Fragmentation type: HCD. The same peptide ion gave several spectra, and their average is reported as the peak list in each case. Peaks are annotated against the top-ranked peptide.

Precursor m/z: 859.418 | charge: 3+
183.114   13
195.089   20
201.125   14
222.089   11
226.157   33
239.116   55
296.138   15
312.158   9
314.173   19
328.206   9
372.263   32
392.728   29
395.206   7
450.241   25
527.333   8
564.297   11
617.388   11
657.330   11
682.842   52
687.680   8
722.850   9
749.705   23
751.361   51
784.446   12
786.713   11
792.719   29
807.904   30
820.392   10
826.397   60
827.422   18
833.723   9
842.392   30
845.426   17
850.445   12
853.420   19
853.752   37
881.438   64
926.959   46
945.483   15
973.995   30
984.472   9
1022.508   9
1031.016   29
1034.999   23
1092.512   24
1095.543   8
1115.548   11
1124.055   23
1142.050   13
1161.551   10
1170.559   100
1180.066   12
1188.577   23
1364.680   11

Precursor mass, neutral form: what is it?
Neutral mass: 2575.232 Da; formula: (m/z − 1.00728) × 3.

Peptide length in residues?
Peptide length = 24 residues.

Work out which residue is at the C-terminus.
Arginine (R)

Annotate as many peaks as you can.
328.21 y6 2+ | 784.45 y7 +E | 392.73 y7 2+ | 450.24 y8 2+ +D | 564.30 y10 2+ +ID | 657.33 y12 2+ +GE | 722.85 y13 2+ +M | 751.36 y14 2+ +G | 807.90 y15 2+ +I | 881.44 y16 2+ +F | 945.48 y17 2+ +K | 974.00 y18 2+ +G | 1031.02 y19 2+ +N | 1095.54 y20 2+ +E | 1124.06 y21 2+ +G | 749.71 y21 3+ | 1188.58 y22 2+ +E | 792.72 y22 3+ | 826.40 y23 3+ +T | 201.13 b2 +VT | 1022.51 y19-NH3 2+ | 1180.07 y22-NH3 2+ | 183.11 b2-H2O | 312.16 b3-H2O | 1115.55 b11-NH3 | 853.42 prec-H2O 3+ | 853.75 prec-NH3 3+

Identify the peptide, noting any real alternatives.
VTEGENGKFIGMGEIDDEGRVAPR [high]